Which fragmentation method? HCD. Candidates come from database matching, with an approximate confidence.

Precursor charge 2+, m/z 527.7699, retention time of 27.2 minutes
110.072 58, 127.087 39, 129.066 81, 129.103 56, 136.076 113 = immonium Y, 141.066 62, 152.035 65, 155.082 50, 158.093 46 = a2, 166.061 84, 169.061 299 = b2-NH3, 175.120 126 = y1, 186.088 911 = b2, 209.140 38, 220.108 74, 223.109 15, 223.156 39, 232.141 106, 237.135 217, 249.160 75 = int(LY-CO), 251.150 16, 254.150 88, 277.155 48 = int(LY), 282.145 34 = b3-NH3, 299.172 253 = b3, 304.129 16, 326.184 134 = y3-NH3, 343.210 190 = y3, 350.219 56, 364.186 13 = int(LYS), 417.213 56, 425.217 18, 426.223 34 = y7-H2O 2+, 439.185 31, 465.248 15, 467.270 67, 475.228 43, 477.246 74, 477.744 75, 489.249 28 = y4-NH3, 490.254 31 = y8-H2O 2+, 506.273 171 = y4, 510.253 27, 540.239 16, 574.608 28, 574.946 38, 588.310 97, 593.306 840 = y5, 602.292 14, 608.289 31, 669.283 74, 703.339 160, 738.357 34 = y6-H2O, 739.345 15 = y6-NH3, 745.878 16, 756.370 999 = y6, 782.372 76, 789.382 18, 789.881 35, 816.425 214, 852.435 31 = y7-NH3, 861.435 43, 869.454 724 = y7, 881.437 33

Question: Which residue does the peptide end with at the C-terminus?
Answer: Arginine, written R.

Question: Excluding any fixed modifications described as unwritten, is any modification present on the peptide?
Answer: No, nothing to report.

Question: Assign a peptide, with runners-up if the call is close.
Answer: GQLYSYPAR (prob. 99%)